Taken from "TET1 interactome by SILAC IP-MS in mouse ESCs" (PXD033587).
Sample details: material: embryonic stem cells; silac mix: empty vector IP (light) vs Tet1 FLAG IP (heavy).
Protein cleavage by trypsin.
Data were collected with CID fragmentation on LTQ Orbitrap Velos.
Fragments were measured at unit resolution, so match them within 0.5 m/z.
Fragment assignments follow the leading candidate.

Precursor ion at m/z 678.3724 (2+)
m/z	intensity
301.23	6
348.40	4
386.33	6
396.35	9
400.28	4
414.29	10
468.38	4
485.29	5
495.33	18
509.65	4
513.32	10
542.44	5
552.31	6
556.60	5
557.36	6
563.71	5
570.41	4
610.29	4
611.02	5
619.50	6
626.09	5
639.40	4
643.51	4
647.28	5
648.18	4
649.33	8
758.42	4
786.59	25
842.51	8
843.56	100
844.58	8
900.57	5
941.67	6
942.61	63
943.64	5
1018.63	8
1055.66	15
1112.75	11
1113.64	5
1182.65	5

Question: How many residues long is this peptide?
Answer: Residue count: 13.

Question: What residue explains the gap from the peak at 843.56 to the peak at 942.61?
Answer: For a gap of 99.05, the match is valine (V), with residue mass 99.07.

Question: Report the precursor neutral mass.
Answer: Mass (neutral) 1354.730 Da, computed as (m/z − 1.00728) × 2.

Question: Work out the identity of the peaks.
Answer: y7 = 843.56; y8 = 942.61; y6 = 786.59; b6-H2O = 495.33; y9 = 1055.66; b5 = 414.29; b6 = 513.32; b5-H2O = 396.35; y7 isotope = 844.58; b7-H2O = 552.31; a5 = 386.33; b4 = 301.23; y4-H2O = 557.36; y8 isotope = 943.64; a7 = 542.44; y2 = 348.40; b7 = 570.41

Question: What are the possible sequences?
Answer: ATGAIVGNPNLYR(+10.01) 0.99

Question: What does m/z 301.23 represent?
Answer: The peak at m/z 301.23 is b4: the first 4 residues (ATGA), charge 1+.

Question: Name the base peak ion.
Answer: The annotation at m/z 843.56 is y7, which stands for the last 7 residues (GNPNLYR), charge 1+.

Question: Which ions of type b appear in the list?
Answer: b4, b5, b6 and b7.

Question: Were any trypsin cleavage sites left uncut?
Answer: There are none.